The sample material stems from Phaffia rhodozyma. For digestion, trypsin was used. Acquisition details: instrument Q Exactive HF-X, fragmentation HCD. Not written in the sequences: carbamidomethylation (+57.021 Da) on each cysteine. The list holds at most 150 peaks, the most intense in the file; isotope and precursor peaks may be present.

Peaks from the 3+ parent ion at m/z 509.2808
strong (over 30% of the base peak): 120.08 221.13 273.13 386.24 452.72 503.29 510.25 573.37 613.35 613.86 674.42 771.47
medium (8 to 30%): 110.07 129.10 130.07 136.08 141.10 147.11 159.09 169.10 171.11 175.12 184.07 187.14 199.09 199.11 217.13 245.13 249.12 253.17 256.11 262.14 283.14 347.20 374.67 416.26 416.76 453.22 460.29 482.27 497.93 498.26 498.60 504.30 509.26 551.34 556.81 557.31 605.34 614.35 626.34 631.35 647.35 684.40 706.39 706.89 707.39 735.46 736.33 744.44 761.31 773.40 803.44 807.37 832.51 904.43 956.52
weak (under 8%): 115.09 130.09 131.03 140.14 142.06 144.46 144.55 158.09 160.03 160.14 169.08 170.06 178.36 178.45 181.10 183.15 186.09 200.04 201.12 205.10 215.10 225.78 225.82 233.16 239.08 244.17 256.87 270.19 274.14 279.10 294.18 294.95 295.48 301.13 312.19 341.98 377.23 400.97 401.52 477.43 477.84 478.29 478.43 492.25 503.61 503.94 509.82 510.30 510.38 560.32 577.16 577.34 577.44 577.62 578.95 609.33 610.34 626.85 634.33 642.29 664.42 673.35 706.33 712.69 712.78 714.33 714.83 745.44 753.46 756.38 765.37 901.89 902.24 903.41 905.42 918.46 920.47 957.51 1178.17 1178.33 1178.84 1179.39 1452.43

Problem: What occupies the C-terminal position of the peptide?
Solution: Arginine, i.e. R.

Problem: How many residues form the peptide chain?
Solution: Length: 12 residues.

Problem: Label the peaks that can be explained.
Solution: 175.12 [y1], 416.26 [y3], 503.29 [y4], 631.35 [y5], 744.44 [y6], 956.52 [y8], 556.81 [y9^2+], 613.35 [y10^2+], 706.39 [y11^2+], 301.13 [b2], 158.09 [y1-NH3], 270.19 [y2-H2O], 765.37 [b6-NH3], 273.13 [a2], 503.61 [p-NH3^3+], 482.27 [int IRPD], 159.09 [W immonium], 274.14 [a2 iso1], 503.94 [p-NH3^3+ iso1], 504.30 [y4 iso1], 557.31 [y9^2+ iso1], 613.86 [y10^2+ iso1], 614.35 [y10^2+ iso2], 706.89 [y11^2+ iso1], 745.44 [y6 iso1]

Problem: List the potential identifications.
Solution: NWIRPDLQSQLR
Confidence: 0.99

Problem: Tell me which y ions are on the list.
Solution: y1, y3, y4, y5, y6, y8, y9, y10 and y11.